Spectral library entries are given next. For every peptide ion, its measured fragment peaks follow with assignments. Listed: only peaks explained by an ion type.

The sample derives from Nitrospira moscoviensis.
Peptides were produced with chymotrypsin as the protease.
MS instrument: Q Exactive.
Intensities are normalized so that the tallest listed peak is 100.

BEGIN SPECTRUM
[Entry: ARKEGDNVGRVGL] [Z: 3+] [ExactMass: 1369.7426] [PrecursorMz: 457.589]
Peak m/z	height	ion
102.056	7	imm(E)
112.087	5	imm(R-NH3)
132.102	11	y_1
189.124	6	y_2
211.120	9	b_2-NH3
214.132	4	internal GR
228.147	7	b_2
329.171	9	b_6^2
377.677	7	b_7-NH3^2
485.287	4	b_4
501.316	100	y_5
542.304	12	b_5
600.385	24	y_6
639.324	7	b_6-H2O
657.333	18	b_6
714.430	8	y_7
754.349	13	b_7-NH3
771.376	13	b_7
END SPECTRUM
Confidence: 99%